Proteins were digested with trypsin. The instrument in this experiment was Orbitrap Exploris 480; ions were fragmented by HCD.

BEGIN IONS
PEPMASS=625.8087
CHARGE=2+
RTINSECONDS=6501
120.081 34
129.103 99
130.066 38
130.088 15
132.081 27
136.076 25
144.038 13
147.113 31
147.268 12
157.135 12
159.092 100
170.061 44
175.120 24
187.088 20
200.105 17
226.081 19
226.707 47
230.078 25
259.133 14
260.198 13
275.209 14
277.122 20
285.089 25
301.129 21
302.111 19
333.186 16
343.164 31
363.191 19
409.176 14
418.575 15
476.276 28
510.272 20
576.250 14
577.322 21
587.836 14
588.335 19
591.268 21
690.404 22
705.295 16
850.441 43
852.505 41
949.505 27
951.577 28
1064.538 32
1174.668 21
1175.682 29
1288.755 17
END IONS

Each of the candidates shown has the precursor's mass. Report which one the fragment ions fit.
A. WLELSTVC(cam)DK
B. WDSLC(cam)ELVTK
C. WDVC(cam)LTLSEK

C. For the b and y ions, the match counts are 2 for A, 4 for B and 9 for C.

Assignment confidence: secure, 99%
Annotated peaks:
mz,ion
129.103,y1-18
130.088,y1-17
147.113,y1
159.092,W immonium
259.133,y2-17
302.111,b2
363.191,y3
476.276,y4
577.322,y5
690.404,y6
850.441,y7
949.505,y8
1064.538,y9